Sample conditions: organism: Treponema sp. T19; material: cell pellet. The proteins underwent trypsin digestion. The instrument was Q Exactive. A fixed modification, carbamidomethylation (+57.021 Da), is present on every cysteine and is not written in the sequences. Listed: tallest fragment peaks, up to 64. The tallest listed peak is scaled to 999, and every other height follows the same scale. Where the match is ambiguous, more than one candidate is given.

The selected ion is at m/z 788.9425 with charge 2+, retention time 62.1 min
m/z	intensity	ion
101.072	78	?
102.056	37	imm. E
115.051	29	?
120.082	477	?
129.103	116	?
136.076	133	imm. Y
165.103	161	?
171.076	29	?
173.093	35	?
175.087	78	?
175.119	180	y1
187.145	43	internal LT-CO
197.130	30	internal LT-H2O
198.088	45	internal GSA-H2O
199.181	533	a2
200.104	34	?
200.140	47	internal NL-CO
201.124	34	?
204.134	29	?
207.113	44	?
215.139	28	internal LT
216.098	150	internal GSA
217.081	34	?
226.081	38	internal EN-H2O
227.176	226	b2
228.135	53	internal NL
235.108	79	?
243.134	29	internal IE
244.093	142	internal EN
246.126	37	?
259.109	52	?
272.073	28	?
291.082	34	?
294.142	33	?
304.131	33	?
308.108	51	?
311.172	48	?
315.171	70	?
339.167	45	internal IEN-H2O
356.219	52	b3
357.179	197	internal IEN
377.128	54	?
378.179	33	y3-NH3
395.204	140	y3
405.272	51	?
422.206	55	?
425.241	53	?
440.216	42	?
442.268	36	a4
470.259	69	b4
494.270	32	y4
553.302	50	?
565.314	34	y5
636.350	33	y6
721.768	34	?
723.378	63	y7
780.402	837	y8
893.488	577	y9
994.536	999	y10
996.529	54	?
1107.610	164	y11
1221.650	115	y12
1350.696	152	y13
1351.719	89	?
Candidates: {"LIENLTLGSAAVGYR": "99%"}
Modifications: none
Intensity explained: 71%
Backbone bonds with an ion: 12 of 14
Protein: 4-hydroxybutyryl-CoA dehydratase/vinylacetyl-CoA-Delta-isomerase (HMPREF9195_01869, A0AA87NQI7)
Residues: 431-445
Residues the ladder does not order: G13-Y14